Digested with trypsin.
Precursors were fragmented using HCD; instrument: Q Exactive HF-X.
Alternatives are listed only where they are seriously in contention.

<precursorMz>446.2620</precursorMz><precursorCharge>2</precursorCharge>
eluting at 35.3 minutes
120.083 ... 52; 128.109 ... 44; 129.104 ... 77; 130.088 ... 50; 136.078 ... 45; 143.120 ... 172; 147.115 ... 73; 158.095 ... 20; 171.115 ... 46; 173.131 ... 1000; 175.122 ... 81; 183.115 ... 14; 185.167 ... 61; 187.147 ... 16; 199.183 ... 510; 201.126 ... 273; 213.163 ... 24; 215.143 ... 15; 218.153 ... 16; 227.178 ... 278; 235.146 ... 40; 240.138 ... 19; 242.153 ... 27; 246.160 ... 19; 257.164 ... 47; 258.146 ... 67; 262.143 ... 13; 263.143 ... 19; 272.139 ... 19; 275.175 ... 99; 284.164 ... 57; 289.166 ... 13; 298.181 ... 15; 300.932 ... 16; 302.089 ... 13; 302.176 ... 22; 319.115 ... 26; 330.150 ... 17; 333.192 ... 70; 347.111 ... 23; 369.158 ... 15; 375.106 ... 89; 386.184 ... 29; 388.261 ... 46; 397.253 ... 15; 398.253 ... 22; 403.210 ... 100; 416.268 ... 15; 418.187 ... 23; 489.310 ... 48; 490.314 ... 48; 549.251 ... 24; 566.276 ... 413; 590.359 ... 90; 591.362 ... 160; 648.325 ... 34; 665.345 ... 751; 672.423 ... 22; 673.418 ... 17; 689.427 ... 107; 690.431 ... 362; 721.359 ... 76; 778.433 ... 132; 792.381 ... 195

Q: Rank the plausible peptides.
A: LLVYNNR [almost certain]

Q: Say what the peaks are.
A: 175.122 [y1]; 289.166 [y2]; 403.210 [y3]; 566.276 [y4]; 665.345 [y5]; 778.433 [y6]; 227.178 [b2]; 489.310 [b4]; 158.095 [y1-17]; 272.139 [y2-17]; 386.184 [y3-17]; 549.251 [y4-17]; 648.325 [y5-17]; 199.183 [a2]; 136.078 [imm(Y)]